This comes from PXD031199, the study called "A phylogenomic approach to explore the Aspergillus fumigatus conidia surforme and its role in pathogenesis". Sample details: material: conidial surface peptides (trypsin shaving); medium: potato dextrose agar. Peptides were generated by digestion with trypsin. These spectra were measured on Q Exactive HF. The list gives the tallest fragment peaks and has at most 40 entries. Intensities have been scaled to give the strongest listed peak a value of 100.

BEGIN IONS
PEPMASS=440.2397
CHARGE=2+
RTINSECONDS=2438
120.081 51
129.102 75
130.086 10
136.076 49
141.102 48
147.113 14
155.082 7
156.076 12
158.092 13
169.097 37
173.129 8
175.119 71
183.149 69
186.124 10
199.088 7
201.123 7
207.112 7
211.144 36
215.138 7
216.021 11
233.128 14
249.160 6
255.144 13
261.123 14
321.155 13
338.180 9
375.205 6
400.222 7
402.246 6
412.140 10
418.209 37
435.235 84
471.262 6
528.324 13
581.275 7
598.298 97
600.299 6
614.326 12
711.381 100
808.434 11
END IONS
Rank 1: APLYPYR
Probability correct: 99%
Explained intensity: 70%
Backbone bonds with an ion: 6 of 6
Order taken from the database: none
Annotated peaks:
Y immonium 136.08
a2 141.10
y1-NH3 158.09
b2 169.10
y1 175.12
internal PL-CO 183.15
internal PL 211.14
internal YP-CO 233.13
internal YP 261.12
y2-NH3 321.16
y2 338.18
y3-NH3 418.21
y3 435.24
internal PLYP 471.26
y4-NH3 581.28
y4 598.30
y5 711.38
y6 808.43